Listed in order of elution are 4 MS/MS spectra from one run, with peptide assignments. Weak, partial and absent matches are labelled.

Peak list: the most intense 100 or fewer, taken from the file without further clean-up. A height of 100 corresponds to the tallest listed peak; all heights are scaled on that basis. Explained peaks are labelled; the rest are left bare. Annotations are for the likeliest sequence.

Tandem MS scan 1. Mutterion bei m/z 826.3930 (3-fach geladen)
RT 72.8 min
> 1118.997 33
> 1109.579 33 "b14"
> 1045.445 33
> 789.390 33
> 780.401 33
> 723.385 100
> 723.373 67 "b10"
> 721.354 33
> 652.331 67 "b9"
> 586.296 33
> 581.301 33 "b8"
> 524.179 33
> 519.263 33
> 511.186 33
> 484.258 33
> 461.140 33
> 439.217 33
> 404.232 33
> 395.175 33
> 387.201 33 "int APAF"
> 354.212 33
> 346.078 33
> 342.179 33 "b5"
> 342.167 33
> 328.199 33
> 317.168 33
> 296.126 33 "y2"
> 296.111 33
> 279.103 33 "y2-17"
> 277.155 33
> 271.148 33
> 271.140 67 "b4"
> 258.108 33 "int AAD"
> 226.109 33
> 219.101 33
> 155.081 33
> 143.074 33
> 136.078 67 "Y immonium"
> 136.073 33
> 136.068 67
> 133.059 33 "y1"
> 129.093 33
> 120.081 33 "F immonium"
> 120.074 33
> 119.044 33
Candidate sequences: {"AAGAAPAAAAPAFAQSAAAADDDDLYN": "fairly high, 90%"}
Source protein: Uncharacterized protein (CHLRE_06g269950v5, A8HW56)
Precursor neutral mass: 2476.157 Da
Peptide ends: one end was not made by the enzyme

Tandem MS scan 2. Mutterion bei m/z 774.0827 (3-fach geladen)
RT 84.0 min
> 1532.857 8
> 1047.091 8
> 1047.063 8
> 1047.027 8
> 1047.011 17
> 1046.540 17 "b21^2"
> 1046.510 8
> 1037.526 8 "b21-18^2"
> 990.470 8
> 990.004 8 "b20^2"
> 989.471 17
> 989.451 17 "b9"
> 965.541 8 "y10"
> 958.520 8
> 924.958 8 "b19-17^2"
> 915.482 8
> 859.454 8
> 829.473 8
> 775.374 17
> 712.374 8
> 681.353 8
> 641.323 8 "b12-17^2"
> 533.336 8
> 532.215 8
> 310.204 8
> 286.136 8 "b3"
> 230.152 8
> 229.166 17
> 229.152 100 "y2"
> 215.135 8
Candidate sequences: {"GLDM[Oxidation]KDVDVPVIGGHAGSTILPL": "low, 60%"}
Precursor neutral mass: 2319.226 Da

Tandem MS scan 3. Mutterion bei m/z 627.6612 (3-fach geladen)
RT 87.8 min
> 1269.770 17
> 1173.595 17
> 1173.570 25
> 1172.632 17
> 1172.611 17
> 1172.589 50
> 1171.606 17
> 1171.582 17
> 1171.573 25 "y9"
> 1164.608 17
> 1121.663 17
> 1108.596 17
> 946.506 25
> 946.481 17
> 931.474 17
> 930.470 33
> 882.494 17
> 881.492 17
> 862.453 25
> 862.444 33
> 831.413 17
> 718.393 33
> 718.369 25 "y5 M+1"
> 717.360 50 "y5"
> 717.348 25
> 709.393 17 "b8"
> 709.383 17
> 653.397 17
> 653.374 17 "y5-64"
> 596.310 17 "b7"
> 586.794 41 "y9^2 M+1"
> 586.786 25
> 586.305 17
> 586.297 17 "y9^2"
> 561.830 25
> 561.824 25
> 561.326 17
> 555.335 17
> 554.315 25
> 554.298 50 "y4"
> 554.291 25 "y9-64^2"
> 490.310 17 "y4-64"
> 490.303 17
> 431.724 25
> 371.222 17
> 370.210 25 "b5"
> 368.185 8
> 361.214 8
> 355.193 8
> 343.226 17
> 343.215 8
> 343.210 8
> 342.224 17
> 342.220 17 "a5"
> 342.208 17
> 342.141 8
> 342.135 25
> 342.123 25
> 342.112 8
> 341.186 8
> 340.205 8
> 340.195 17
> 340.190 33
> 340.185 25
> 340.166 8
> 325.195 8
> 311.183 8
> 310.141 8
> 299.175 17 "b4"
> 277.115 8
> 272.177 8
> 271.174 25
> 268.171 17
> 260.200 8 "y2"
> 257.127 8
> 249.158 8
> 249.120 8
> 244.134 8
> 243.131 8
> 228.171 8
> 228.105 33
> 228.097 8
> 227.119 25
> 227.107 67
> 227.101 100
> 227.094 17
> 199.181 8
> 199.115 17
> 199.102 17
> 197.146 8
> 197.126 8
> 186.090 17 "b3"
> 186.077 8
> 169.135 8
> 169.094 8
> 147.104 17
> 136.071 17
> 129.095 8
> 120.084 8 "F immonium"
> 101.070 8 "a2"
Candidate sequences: {"GAGLAPEIPEDLYFM[Oxidation]IK via the M+1 peak": "fairly high, 90%"}
Source protein: Small ribosomal subunit protein uS15 N-terminal domain-containing protein (CHLRE_07g331900v5, A8IGY1)
Precursor neutral mass: 1879.962 Da (M+1 peak)

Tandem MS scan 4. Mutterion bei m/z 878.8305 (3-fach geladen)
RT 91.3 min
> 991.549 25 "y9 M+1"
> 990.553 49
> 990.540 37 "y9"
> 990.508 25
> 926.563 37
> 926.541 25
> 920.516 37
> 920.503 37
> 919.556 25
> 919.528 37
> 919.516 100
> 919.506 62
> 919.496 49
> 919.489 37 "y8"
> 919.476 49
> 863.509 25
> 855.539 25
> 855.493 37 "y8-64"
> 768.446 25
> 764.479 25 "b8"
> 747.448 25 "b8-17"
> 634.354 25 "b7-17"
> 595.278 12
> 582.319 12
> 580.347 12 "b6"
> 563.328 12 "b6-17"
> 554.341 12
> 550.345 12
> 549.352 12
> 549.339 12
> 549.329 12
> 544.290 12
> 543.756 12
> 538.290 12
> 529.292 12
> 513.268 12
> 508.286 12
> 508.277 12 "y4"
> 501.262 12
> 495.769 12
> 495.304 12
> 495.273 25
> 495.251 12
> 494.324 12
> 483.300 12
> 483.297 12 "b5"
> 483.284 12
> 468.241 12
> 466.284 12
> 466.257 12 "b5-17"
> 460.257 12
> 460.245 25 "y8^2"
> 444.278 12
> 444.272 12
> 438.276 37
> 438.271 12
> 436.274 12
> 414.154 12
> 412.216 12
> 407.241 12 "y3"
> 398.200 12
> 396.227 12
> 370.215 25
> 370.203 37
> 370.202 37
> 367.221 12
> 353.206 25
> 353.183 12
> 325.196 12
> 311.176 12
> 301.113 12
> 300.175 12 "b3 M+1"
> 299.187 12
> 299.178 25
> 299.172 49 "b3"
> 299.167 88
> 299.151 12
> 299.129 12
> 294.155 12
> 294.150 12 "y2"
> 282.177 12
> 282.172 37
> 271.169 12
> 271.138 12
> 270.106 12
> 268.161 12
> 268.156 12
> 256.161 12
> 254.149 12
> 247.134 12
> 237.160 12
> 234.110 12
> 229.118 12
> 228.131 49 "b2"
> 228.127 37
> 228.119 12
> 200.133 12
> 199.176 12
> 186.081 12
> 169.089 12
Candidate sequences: {"INALAPALPGLIGGSADLAPSNLTLM[Oxidation]K": "fairly high, 90%"}
Source protein: transketolase (CHLRE_02g080200v5, A8IAN1)
Precursor neutral mass: 2633.470 Da
Peptide ends: one end was not made by the enzyme

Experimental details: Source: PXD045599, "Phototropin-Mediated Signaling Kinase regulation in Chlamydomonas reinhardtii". Species sampled: Chlamydomonas reinhardtii. Phosphoproteomics of Chlamydomonas reinhardtii wild type and phototropin mutant cells to find kinases in the phototropin signaling pathway. Cells were dark acclimated and then exposed to blue light. Digestion: trypsin. MS instrument: TripleTOF 5600.